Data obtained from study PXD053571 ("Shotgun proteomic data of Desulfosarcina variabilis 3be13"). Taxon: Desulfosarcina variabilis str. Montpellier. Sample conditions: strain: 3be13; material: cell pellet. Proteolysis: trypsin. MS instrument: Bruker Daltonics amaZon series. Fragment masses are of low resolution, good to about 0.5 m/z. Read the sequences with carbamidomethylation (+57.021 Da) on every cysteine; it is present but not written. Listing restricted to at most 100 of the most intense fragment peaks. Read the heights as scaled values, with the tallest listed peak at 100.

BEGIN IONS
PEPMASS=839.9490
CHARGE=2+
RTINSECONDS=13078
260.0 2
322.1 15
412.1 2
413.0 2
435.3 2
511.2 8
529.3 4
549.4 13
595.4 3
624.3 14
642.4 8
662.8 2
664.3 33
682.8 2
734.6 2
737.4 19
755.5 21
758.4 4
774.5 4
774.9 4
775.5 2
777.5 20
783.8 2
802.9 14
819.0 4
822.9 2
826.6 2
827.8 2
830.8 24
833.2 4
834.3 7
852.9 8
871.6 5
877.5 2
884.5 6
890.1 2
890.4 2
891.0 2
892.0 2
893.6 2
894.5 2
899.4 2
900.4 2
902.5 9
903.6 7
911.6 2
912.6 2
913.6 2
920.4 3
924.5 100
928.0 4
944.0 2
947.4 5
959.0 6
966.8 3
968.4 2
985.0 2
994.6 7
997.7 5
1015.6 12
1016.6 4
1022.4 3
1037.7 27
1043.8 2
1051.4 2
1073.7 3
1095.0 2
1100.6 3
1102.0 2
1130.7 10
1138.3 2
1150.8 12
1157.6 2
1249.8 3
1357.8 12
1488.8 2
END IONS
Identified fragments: y2 (322.1) | y3 (435.3) | y4 (549.4) | y5 (664.3) | y6 (777.5) | y7 (924.5) | y8 (1037.7) | y9 (1150.8) | y10 (1249.8) | b5 (529.3) | b6 (642.4) | b7 (755.5) | b8 (902.5) | b9 (1015.6) | b10 (1130.7) | b12 (1357.8) | b4-H2O (412.1) | b5-H2O (511.2) | b6-H2O (624.3) | b7-H2O (737.4) | b8-H2O (884.5) | b9-H2O (997.7) | precursor-H2O++ (830.8) | b8 isotope (903.6) | b9 isotope (1016.6)
Proposed sequence: EGQDVLIFIDNIFR (prob. 99%)
Mods: none | Formula: C77H119N19O23 | Calculated monoisotopic mass: 1677.8726 Da | Cleavages seen: 9 of 13 | Precursor neutral mass: 1677.883 Da | Order taken from the database: E1-D4, F13-R14